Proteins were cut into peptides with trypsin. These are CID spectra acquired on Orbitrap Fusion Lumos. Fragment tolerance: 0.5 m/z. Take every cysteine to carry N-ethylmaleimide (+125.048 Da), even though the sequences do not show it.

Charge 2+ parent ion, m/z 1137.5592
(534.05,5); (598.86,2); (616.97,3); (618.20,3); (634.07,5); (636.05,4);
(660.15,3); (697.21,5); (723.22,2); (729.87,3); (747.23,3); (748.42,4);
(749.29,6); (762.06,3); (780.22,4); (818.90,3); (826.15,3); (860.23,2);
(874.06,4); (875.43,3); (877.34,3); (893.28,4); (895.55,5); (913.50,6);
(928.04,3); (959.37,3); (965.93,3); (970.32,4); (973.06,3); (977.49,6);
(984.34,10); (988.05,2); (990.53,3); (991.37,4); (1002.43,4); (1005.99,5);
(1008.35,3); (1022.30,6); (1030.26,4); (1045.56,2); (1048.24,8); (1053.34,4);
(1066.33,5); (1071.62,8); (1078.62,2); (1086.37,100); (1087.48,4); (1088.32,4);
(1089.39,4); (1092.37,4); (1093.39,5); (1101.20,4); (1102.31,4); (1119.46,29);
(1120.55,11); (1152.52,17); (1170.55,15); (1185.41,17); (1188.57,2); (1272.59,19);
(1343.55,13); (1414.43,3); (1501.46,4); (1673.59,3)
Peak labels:
534.05 → y5
697.21 → y6
826.15 → y7
1086.37 → y9
1185.41 → y10
1272.59 → y11
1343.55 → y12
1673.59 → y16
860.23 → b9
1002.43 → b11
1089.39 → b12
1188.57 → b13
913.50 → b10-H2O
984.34 → b11-H2O
1071.62 → b12-H2O
1170.55 → b13-H2O
1087.48 → y9 iso1
Shortlist:
1. VTTVTVATSAASVPYEYSENGK: 99%
Mods: none; Elemental formula: C99H156N24O37; Monoisotopic mass: 2273.1063 Da; Intensity explained: 50%; Precursor neutral mass: 2273.104 Da